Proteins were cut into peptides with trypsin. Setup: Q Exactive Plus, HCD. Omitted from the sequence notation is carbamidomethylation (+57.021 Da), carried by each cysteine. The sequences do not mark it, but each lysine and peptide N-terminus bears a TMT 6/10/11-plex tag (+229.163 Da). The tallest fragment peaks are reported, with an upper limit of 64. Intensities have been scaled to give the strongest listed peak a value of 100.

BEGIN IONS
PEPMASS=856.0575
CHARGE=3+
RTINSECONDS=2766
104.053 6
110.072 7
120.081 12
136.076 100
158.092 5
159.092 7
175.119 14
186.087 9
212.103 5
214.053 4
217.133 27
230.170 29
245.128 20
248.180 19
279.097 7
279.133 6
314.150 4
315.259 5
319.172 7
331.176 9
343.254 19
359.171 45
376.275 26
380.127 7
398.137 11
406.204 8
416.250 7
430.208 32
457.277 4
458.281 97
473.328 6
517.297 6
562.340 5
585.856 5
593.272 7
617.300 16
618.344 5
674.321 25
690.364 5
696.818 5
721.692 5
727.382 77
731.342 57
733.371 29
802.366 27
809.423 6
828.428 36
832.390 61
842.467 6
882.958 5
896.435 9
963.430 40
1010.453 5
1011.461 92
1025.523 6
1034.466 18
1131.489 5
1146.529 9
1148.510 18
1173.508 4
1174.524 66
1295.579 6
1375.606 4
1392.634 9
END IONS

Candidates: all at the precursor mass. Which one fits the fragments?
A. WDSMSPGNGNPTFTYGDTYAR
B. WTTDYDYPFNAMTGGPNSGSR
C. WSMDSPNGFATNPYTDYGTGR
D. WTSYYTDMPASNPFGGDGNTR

The peptide is WTTDYDYPFNAMTGGPNSGSR (B). Ion types: b and y; matched: 2 for A, 20 for B, 2 for C and 5 for D.

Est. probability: 0.99
Assignments: 104.053 = immonium M, 120.081 = immonium F, 136.076 = immonium Y, 158.092 = y1-NH3, 159.092 = immonium W, 175.119 = y1, 186.087 = int NA, 212.103 = int PN, 217.133 = int PF-CO, 230.170 = tag ion, 245.128 = int PF, 279.097 = int DY, 319.172 = y3, 359.171 = int PFN, 406.204 = y4, 416.250 = b1, 430.208 = int PFNA, 517.297 = b2, 617.300 = y6, 618.344 = b3, 674.321 = y7, 696.818 = y14++, 731.342 = y8, 733.371 = b4, 832.390 = y9, 896.435 = b5, 963.430 = y10, 1011.461 = b6, 1034.466 = y11, 1131.489 = y12-NH3, 1146.529 = a7, 1148.510 = y12, 1174.524 = b7, 1295.579 = y13, 1375.606 = y14-NH3, 1392.634 = y14